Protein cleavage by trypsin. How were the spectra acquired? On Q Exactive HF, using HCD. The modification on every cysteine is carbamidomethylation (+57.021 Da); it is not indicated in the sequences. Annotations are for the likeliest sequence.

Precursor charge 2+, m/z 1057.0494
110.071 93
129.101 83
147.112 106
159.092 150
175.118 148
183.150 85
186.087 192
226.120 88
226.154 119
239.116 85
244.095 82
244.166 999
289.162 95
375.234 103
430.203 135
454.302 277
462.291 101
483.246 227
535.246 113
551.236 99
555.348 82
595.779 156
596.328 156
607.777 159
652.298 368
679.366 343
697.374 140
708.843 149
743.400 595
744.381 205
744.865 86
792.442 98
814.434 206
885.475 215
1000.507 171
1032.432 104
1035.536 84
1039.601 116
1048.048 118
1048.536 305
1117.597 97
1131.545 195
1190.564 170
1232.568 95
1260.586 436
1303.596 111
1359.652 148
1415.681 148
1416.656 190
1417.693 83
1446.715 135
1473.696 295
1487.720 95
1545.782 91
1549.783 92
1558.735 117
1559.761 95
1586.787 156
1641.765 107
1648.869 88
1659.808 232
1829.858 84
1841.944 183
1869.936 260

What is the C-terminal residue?
Lysine, written K.

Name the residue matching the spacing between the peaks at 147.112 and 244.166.
Difference 97.054, in line with proline (P) (residue mass 97.053).

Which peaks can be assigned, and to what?
129.10 y1-H2O
147.11 y1
226.15 y2-H2O
244.17 y2
430.20 b4
454.30 y4
551.24 b10-H2O^2
555.35 y5
607.78 b11-H2O^2
652.30 b12^2
708.84 b13^2
1032.43 b9
1048.05 precursor-H2O^2
1048.54 precursor-NH3^2
1232.57 b11
1303.60 b12
1416.66 b13
1487.72 b14
1558.74 b15
1641.77 b16-H2O
1659.81 b16
1841.94 a18
1869.94 b18

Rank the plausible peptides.
1. RGTDECAIESIALAATPIPK: almost certain, 99%
Probable co-eluting peptide: GQVGGEINVEMDAAPGVDLSR (2+, m/z 1057.51): y1 175.12, b2 186.09, y3 375.23, y7 743.40, y9 885.48, y10 1000.51, y11 1131.55, y12 1260.59, y13 1359.65, y14 1473.70, y15 1586.79, y18 1829.86